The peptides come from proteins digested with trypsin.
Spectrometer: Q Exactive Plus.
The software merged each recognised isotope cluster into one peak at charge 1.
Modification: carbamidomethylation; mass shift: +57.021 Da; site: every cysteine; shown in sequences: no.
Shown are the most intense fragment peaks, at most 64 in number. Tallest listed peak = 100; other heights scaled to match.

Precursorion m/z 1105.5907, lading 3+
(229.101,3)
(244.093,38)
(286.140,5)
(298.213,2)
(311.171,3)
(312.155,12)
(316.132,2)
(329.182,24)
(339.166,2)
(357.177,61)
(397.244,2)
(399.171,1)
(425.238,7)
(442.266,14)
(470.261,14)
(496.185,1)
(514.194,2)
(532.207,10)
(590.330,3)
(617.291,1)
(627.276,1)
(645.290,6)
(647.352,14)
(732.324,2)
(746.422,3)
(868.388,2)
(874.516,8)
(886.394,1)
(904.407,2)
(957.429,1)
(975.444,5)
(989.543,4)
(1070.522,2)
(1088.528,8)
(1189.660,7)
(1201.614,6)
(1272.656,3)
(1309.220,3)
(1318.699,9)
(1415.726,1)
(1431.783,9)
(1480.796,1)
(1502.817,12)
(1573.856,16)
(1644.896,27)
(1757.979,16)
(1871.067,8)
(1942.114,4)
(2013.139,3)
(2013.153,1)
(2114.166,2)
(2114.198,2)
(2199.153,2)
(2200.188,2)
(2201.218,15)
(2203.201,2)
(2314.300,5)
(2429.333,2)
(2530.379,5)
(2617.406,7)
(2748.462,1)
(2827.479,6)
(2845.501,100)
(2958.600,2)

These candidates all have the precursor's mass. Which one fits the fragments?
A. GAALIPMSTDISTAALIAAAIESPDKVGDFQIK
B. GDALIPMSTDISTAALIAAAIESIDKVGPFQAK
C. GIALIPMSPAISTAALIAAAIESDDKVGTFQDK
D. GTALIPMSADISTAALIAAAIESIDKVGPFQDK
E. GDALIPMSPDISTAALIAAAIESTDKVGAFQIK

B.

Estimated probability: 99%
Fragment ions: 229.101 (int PM), 244.093 (b3), 298.213 (int ALI), 316.132 (int PMS), 329.182 (y3-NH3), 339.166 (b4-H2O), 357.177 (b4), 442.266 (a5), 470.261 (b5), 532.207 (int PMSTD), 590.330 (y5), 645.290 (int PMSTDI), 647.352 (y6), 746.422 (y7), 874.516 (y8), 989.543 (y9), 1189.660 (y11), 1309.220 (y26(2+)), 1318.699 (y12), 1431.783 (y13), 1502.817 (y14), 1573.856 (y15), 1644.896 (y16), 1757.979 (y17), 1871.067 (y18), 1942.114 (y19), 2013.139 (y20), 2114.198 (y21), 2201.218 (y22), 2314.300 (y23), 2429.333 (y24), 2530.379 (y25), 2617.406 (y26), 2748.462 (y27), 2827.479 (y28-H2O), 2845.501 (y28), 2958.600 (y29)